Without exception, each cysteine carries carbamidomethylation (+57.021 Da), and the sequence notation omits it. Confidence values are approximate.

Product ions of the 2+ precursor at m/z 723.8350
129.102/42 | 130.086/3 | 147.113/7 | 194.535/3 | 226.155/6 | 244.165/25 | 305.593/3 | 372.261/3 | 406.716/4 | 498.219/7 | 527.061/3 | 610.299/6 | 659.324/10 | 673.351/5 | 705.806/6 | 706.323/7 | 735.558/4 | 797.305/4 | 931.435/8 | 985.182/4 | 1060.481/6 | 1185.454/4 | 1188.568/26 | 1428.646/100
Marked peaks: y1-H2O at 129.102; y1-NH3 at 130.086; y1 at 147.113; y2-H2O at 226.155; y2 at 244.165; y3 at 372.261; b4-H2O at 498.219; y6 at 673.351; y8 at 931.435; y9 at 1060.481; y10 at 1188.568
Putative peptide: EEKEEEGEDKPK
Match confidence: 0.99
Modified residues: none
Explained intensity: 47%
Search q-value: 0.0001
Protein match: Heat shock protein HSP 90-beta (hsp90ab1, O57521)
Residues: 237-248
Taxon: Danio rerio
Order not fixed by the main ion series: G7-D9

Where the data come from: The sample originates from Danio rerio. The sample: material: larval heads. Protease: trypsin. Note that the instrument was Q Exactive. The peak lists were processed by MaxQuant, which moves fragments of known charge to their 1+ m/z.